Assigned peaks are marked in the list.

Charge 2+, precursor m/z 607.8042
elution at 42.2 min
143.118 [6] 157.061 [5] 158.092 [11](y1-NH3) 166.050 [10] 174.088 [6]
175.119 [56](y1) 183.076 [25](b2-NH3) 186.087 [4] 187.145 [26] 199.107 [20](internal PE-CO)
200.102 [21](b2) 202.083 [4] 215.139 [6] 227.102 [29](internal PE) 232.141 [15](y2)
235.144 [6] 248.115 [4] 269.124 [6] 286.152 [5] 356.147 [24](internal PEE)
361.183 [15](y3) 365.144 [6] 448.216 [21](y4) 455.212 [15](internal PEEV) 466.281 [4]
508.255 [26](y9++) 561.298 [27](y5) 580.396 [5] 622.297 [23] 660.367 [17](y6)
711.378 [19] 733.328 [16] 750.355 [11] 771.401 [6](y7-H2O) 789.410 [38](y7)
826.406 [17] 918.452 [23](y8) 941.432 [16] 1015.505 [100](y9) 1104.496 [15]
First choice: AQPEEVISEGR [firm, 99%]
Formula: C50H83N15O20
Calculated monoisotopic mass: 1213.5939 Da
Error: -0.0 ppm
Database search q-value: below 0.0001
From protein: Sulfurtransferase (MPST, A0A9L0RW88)
Taxon: Equus caballus
Precursor neutral mass: 1213.594 Da
Residues the ladder does not order: A1-Q2
Likely also present: NSYVAGQYDDSASYKR [z=3] - b2 202.08, b3 365.14, y6 711.38, y7 826.41, y8 941.43, y9 1104.50

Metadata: Taxon: Equus caballus. The study examines systemic proteome changes in early equine pregnancy by comparing blood plasma from pregnant and non-pregnant Thoroughbred mares at day 14 after ovulation. Plasma results were aligned with proteomes of uterine fluid (histotroph) and conceptus yolk sac fluid from 14-day pregnant mares. Digestion was done with trypsin. Fragmented using HCD.